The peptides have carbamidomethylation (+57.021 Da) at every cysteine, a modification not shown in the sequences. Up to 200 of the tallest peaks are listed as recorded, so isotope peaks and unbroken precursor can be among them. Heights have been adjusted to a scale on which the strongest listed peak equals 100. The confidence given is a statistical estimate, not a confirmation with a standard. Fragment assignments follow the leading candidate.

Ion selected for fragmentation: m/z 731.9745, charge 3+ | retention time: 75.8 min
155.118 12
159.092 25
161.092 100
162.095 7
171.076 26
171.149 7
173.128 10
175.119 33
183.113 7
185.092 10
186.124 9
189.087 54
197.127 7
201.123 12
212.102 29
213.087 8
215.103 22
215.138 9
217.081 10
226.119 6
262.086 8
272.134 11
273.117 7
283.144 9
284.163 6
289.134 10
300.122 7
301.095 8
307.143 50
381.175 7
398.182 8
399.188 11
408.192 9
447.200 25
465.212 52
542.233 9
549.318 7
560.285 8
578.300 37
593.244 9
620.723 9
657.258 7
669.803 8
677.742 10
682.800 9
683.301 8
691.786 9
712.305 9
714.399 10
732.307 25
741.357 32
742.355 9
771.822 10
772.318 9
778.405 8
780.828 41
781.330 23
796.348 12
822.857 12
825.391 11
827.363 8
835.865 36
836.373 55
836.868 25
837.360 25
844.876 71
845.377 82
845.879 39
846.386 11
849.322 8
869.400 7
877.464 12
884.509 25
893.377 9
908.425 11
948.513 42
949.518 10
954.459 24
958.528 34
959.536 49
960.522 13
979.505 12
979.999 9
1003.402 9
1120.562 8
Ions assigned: 307.143 (y2 +CK), 408.192 (y3 +T), 465.212 (y4 +G), 578.300 (y5 +I), 741.357 (y6 +Y), 954.459 (y8 +NV), 796.348 (y13^2), 844.876 (y14^2 +P), 1003.402 (y17^2 +SDD), 189.087 (b2 +TS), 289.134 (y2-H2O), 447.200 (y4-H2O), 560.285 (y5-H2O), 835.865 (y14-H2O^2), 836.373 (y14-NH3^2), 893.377 (y15-H2O^2), 171.076 (b2-H2O), 161.092 (a2), 185.092 (int(DP-CO)), 212.102 (int(PN)), 213.087 (int(DP)), 262.086 (int(TC)), 398.182 (int(PNW)), 159.092 (immonium W), 162.095 (a2 isotope), 742.355 (y6 isotope), 836.868 (y14-NH3^2 isotope), 845.377 (y14^2 isotope), 845.879 (y14^2 2nd isotope), 846.386 (y14^2 3rd isotope)
Leading candidate: TSSDDPNWALDNVYIGTCK + a calcium ion in place of two protons (+37.947 Da) (site open) (90%)
Protein match: Reelin (DPMN_004902, A0A9D4RW06); Position in protein: 771-789; Taxon: Dreissena polymorpha

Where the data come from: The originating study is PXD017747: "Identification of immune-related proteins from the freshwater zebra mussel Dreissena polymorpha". The biological material was derived from Dreissena polymorpha. Digestion: trypsin. The experiment used Q Exactive HF as its mass spectrometer.